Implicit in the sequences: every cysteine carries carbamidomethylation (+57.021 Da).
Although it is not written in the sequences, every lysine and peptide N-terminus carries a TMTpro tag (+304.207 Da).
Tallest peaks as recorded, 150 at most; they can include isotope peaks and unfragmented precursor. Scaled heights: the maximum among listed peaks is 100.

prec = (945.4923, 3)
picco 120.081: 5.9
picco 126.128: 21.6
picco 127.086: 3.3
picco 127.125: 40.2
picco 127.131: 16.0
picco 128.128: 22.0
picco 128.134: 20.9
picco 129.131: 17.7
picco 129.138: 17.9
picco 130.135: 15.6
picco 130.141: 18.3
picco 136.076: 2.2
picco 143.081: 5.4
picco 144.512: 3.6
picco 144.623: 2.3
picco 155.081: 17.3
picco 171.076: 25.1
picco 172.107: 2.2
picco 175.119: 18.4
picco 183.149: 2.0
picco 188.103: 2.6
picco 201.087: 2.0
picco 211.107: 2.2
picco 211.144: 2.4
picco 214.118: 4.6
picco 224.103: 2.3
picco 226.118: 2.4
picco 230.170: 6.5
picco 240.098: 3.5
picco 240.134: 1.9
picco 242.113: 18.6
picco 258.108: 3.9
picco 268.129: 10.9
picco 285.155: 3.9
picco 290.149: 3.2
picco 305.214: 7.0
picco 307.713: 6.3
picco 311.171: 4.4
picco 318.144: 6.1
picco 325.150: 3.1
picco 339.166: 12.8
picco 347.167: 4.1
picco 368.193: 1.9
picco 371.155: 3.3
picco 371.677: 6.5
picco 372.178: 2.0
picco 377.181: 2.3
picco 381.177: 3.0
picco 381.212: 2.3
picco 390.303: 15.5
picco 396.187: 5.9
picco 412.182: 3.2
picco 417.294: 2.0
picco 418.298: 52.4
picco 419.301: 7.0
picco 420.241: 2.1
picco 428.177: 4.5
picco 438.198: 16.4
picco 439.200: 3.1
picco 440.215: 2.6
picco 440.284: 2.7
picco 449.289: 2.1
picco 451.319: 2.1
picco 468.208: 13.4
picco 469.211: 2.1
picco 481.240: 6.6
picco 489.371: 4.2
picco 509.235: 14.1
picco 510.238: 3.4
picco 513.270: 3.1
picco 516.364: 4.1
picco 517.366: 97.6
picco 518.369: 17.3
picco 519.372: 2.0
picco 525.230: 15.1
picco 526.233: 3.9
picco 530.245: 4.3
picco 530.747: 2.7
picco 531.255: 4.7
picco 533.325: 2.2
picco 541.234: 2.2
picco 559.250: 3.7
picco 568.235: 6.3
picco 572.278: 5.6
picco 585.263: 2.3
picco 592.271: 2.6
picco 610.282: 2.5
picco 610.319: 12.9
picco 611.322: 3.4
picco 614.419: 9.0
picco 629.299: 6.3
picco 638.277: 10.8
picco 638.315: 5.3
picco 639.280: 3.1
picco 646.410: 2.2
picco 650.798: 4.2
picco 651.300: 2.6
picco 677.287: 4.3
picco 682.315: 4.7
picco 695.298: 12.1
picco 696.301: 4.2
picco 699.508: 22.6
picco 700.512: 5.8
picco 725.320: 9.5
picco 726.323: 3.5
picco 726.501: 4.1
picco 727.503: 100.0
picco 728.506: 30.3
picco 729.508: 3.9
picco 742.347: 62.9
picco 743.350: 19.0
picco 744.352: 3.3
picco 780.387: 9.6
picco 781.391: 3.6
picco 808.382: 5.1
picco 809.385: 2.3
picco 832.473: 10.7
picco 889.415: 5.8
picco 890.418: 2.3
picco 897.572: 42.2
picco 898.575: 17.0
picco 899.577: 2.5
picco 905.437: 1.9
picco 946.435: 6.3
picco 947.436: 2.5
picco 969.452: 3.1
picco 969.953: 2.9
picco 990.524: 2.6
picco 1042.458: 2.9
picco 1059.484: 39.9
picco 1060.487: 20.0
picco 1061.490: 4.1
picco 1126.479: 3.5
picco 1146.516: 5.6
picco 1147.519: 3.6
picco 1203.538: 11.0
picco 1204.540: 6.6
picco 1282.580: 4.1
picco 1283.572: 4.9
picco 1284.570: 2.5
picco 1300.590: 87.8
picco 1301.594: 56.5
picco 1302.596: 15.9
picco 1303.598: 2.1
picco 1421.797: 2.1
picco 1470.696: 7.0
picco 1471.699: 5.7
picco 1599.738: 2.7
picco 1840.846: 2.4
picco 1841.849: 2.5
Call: IVPLP[Oxidation]GPP[Oxidation]GAEGLPGSP[Oxidation]GFP[Oxidation]GPQGDR
Est. probability: 70%
Lower-ranked matches: something else, 30%
Precursor neutral mass: 2833.455 Da
Fragment matches:
immonium F: 120.081
tag reporter: 126.128
int GP-CO: 127.086
tag reporter: 127.125
tag reporter: 127.131
tag reporter: 128.128
tag reporter: 128.134
tag reporter: 129.131
tag reporter: 129.138
tag reporter: 130.135
tag reporter: 130.141
int P[Oxidation]G-CO: 143.081
int GP: 155.081
int P[Oxidation]G: 171.076
y(1): 175.119
int PL-CO: 183.149
int AE: 201.087
int PP[Oxidation]: 211.107
int PL: 211.144
int PQ: 226.118
int GAE-H2O: 240.098
int P[Oxidation]GA: 242.113
int GAE: 258.108
int P[Oxidation]GP: 268.129
y(2): 290.149
tag ion: 305.214
int P[Oxidation]GF: 318.144
int GPP[Oxidation]G: 325.150
int PP[Oxidation]GA: 339.166
y(3): 347.167
int P[Oxidation]GAE: 371.155
y(7)++: 371.677
y(7)++ isotope: 372.178
int P[Oxidation]GPP[Oxidation]: 381.177
int PLP[Oxidation]G: 381.212
a(1): 390.303
int P[Oxidation]GPQ: 396.187
int PGSP[Oxidation]G: 412.182
b(1): 418.298
b(1) isotope: 419.301
int P[Oxidation]GAEG: 428.177
int P[Oxidation]GPP[Oxidation]G: 438.198
int P[Oxidation]GPP[Oxidation]G isotope: 439.200
int PP[Oxidation]GAE: 468.208
int PP[Oxidation]GAE isotope: 469.211
a(2): 489.371
int P[Oxidation]GPP[Oxidation]GA: 509.235
int P[Oxidation]GPP[Oxidation]GA isotope: 510.238
b(2): 517.366
b(2) isotope: 518.369
b(2) 2nd isotope: 519.372
int PP[Oxidation]GAEG: 525.230
int PP[Oxidation]GAEG isotope: 526.233
y(10)++: 530.245
y(10)++ isotope: 530.747
int PGSP[Oxidation]GF: 559.250
int P[Oxidation]GPQGD: 568.235
y(5): 572.278
int P[Oxidation]GFP[Oxidation]GP: 585.263
b(3): 614.419
y(6): 629.299
y(13)++: 650.798
y(13)++ isotope: 651.300
a(4): 699.508
a(4) isotope: 700.512
y(7)-NH3: 725.320
y(7)-NH3 isotope: 726.323
b(4): 727.503
b(4) isotope: 728.506
b(4) 2nd isotope: 729.508
y(7): 742.347
y(7) isotope: 743.350
y(7) 2nd isotope: 744.352
y(8): 889.415
y(8) isotope: 890.418
b(6): 897.572
b(6) isotope: 898.575
b(6) 2nd isotope: 899.577
y(20)++: 969.452
y(20)++ isotope: 969.953
y(10)-NH3: 1042.458
y(10): 1059.484
y(10) isotope: 1060.487
y(10) 2nd isotope: 1061.490
y(11): 1146.516
y(11) isotope: 1147.519
y(12): 1203.538
y(12) isotope: 1204.540
y(13)-H2O: 1282.580
y(13)-NH3: 1283.572
y(13)-NH3 isotope: 1284.570
y(13): 1300.590
y(13) isotope: 1301.594
y(13) 2nd isotope: 1302.596
y(13) 3rd isotope: 1303.598
b(12): 1421.797
y(15): 1470.696
y(15) isotope: 1471.699
y(16): 1599.738
y(19): 1840.846
y(19) isotope: 1841.849

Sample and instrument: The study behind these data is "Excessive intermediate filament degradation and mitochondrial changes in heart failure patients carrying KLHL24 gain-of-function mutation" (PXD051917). The sample analysed here came from Homo sapiens. Peptides were generated by digestion with trypsin. Fragmentation by HCD; spectra measured on Orbitrap Exploris 480.